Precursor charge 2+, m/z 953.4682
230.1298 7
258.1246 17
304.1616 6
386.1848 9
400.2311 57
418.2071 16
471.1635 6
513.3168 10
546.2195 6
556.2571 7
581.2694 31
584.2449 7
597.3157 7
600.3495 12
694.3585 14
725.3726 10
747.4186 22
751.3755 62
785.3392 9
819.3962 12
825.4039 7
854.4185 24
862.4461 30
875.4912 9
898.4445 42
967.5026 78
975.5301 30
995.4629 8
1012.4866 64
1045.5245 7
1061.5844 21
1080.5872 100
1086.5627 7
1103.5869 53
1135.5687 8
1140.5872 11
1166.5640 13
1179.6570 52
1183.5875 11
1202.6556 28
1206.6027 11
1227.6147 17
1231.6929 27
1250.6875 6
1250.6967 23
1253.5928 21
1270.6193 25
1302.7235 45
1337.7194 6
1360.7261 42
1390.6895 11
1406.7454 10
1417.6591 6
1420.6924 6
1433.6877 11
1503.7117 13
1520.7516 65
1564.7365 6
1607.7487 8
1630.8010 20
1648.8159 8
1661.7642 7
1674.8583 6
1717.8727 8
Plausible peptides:
1. AWQC[Carbamidomethyl]GTVQLDFSLPQR: 99%
Modifications: carbamidomethylation on C4
Molecular formula: C84H128N24O25S
Calculated monoisotopic mass: 1904.9203 Da
Precursor mass error: +0.8 ppm
Matched intensity: 32%
Cleavages seen: 11 of 15
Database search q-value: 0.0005
Precursor neutral mass: 1904.922 Da
Order taken from the database: A1-W2, G5-T6, P14-R16
Assignments:
400.2311 → y(3)
513.3168 → y(4)
600.3495 → y(5)
747.4186 → y(6)
862.4461 → y(7)
975.5301 → y(8)
1103.5869 → y(9)
1202.6556 → y(10)
1360.7261 → y(12)
1520.7516 → y(13)
1648.8159 → y(14)
258.1246 → b(2)
386.1848 → b(3)
546.2195 → b(4)
1086.5627 → y(9)-NH3
1630.8010 → y(14)-H2O
785.3392 → b(7)-H2O
230.1298 → a(2)

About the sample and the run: Organism: Enterobacter cloacae. The sample: strain: ATCC 23355; material: cell lysate; extract: streptavidin enrichment of click-labelled proteins. The digest was prepared with trypsin. The instrument in this experiment was Q Exactive Plus. The peak lists were processed by MaxQuant, which moves fragments of known charge to their 1+ m/z.